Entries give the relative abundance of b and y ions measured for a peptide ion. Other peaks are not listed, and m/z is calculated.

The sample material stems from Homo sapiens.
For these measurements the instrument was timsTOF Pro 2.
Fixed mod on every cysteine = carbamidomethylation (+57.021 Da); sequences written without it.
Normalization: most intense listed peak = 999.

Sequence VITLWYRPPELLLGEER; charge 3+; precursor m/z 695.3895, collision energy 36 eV
736.399,999 (y12++)
936.504,946 (y15++)
829.438,912 (y13++)
885.981,572 (y14++)
603.310,530 (y5)
314.207,408 (b3)
358.701,357 (y6++)
304.162,279 (y2)
490.226,253 (y4)
829.478,230 (y7)
576.817,201 (y10++)
654.867,201 (y11++)
993.046,199 (y16++)
427.292,182 (b4)
628.345,180 (b10++)
213.160,154 (b2)
1055.573,152 (y9)
1255.683,144 (b10)
613.371,137 (b5)
776.434,131 (b6)
932.535,131 (b7)
1152.626,122 (y10)
716.394,57 (y6)
528.290,55 (y9++)

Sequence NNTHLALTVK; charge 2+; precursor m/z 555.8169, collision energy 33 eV
246.181,999 (y2)
330.141,834 (b3)
781.493,801 (y7)
964.521,759 (b9)
651.321,735 (b6)
467.200,578 (b4)
531.350,561 (y5)
580.284,537 (b5)
644.434,528 (y6)
764.405,512 (b7)
865.453,454 (b8)
882.541,446 (y8)

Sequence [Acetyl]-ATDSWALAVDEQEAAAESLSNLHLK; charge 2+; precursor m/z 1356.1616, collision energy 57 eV
603.241,999 (b5)
787.362,696 (b7)
1111.611,549 (y10)
1182.648,467 (y11)
674.278,442 (b6)
858.399,336 (b8)

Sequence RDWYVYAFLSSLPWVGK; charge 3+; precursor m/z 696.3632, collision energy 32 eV
873.483,999 (y8)
954.447,504 (b7)
567.321,466 (y10++)
720.346,411 (b5)
442.208,398 (b6++)
360.677,392 (b5++)
586.335,376 (y5)
493.787,366 (y9++)
551.261,363 (b8++)
986.567,360 (y9)
489.282,353 (y4)
607.803,353 (b9++)
799.904,340 (b13++)
651.319,324 (b10++)
883.410,318 (b6)
477.727,299 (b7++)
1101.515,286 (b8)
786.451,267 (y7)
621.278,263 (b4)
303.203,257 (y3)
699.419,218 (y6)
1133.635,196 (y10)
1214.599,67 (b9)
1501.747,67 (b12)
1301.631,61 (b10)

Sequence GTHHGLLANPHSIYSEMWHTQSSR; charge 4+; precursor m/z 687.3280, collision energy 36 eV
358.178,999 (y6++)
477.242,951 (y4)
433.194,856 (b4)
451.236,775 (b9++)
296.135,748 (b3)
806.365,720 (y13++)
499.762,707 (b10++)
578.289,693 (y5)
923.439,686 (b17++)
857.918,679 (b16++)
787.421,652 (b8)
516.738,646 (y8++)
923.420,632 (y15++)
603.300,619 (b6)
874.894,598 (y14++)
901.464,591 (b9)
568.291,578 (b11++)
762.849,571 (y12++)
349.183,523 (y3)
1411.606,523 (y11)
1016.478,510 (b18++)
749.881,489 (b14++)
1072.503,455 (y18++)
1032.468,380 (y8)
490.216,340 (b5)
715.348,265 (y6)
901.427,245 (y7)
706.307,156 (y11++)

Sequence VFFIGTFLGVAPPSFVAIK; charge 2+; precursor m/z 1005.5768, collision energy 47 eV
1028.614,999 (y10)
1085.635,971 (y11)
858.508,915 (y8)
761.456,908 (y7)
929.545,900 (y9)
430.302,872 (y4)
812.434,830 (b7)
247.144,809 (b2)
564.318,682 (b5)
665.366,619 (b6)
394.213,612 (b3)
260.197,520 (y2)
1198.719,520 (y12)
925.518,492 (b8)
1345.788,436 (y13)
331.234,422 (y3)
1081.608,401 (b10)
982.540,359 (b9)
1503.857,295 (y15)
1152.645,289 (b11)
507.297,281 (b4)
577.371,239 (y5)
1446.836,176 (y14)

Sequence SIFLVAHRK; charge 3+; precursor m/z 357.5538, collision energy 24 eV
305.693,999 (y5++)
610.378,874 (y5)
435.769,820 (y7++)
362.235,709 (y6++)
511.310,695 (y4)
256.159,627 (y4++)
723.462,579 (y6)
440.273,430 (y3)
303.214,425 (y2)
870.531,328 (y7)

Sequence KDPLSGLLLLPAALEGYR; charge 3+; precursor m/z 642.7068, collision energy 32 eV
876.457,999 (y8)
598.320,664 (b6)
495.274,598 (y9++)
469.289,574 (b9++)
438.732,507 (y8++)
937.572,507 (b9)
824.488,459 (b8)
454.266,440 (b4)
1050.656,440 (b10)
637.330,425 (y5)
711.404,397 (b7)
525.832,354 (b10++)
779.405,301 (y7)
524.246,272 (y4)
412.747,239 (b8++)
989.541,134 (y9)
708.367,105 (y6)

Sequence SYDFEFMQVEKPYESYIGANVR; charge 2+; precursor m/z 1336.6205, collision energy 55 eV
366.130,999 (b3)
1268.627,872 (y11)
642.241,765 (b5)
1404.614,659 (b11)
789.309,627 (b6)
1008.511,542 (y9)
1276.519,478 (b10)
1171.574,96 (y10)

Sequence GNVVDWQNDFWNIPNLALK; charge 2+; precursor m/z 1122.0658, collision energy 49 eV
260.197,999 (y2)
331.234,959 (y3)
558.361,939 (y5)
1028.443,919 (b9)
655.414,878 (y6)
1175.512,868 (b10)
271.140,848 (b3)
768.498,827 (y7)
485.235,656 (b5)
799.373,656 (b7)
1068.620,636 (y9)
1215.688,626 (y10)
671.315,535 (b6)
1475.634,404 (b12)
1588.718,404 (b13)
882.541,383 (y8)
1330.715,313 (y11)
1361.591,282 (b11)
1572.817,212 (y13)
1444.758,131 (y12)

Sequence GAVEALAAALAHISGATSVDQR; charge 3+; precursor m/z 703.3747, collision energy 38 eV
920.443,999 (y9)
876.474,863 (y18++)
940.995,823 (y19++)
517.267,808 (y10++)
840.955,760 (y17++)
1033.527,753 (y10)
784.413,701 (y16++)
713.376,628 (y14++)
748.894,617 (y15++)
303.178,588 (y2)
585.797,562 (y11++)
541.298,514 (b6)
1241.623,404 (y12)
428.214,393 (b5)
754.409,386 (b9)
357.177,375 (b4)
677.857,375 (y13++)
621.315,353 (y12++)
666.867,353 (b15++)
990.529,345 (y20++)
833.411,341 (y8)
705.353,338 (y6)
612.335,316 (b7)
228.134,283 (b3)
353.180,264 (y6++)
1496.782,235 (y15)
683.372,209 (b8)
604.305,195 (y5)
1075.589,191 (b12)
776.390,184 (y7)
1425.745,151 (y14)
1170.586,110 (y11)
1354.707,107 (y13)

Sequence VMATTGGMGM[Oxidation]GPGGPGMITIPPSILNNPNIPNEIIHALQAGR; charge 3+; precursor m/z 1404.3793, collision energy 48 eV
749.332,999 (b8)
1189.651,954 (y22++)
659.865,932 (y12++)
978.584,730 (y9)
611.339,101 (y11++)

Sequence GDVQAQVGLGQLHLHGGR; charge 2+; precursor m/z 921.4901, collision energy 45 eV
426.221,999 (y4)
676.364,688 (y6)
698.347,549 (b7)
974.528,542 (y9)
471.220,410 (b5)
400.183,404 (b4)
1243.702,377 (y12)
1442.797,337 (y14)
1144.633,331 (y11)
539.305,291 (y5)
1303.675,291 (b13)
599.278,278 (b6)
1553.818,232 (b15)
917.506,60 (y8)